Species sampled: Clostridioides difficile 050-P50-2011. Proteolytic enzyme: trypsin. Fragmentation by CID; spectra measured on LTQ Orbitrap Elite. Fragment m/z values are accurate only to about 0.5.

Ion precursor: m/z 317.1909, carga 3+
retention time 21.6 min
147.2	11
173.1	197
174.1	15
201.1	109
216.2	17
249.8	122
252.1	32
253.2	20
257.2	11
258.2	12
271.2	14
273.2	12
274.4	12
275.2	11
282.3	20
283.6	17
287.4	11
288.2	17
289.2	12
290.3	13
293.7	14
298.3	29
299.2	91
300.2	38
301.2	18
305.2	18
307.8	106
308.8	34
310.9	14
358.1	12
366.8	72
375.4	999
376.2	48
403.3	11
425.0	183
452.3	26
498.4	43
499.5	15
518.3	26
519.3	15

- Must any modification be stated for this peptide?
  None to report.

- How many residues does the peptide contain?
  Residues: 8.

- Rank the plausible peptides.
  TVNHPLIR
Reliability: 0.98

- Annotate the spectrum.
  a2	173.1
b2	201.1
y4 2+	249.8
b3-NH3	298.3
y6 2+	375.4
y7 2+	425.0
b4	452.3
y4	498.4
y4 isotope	499.5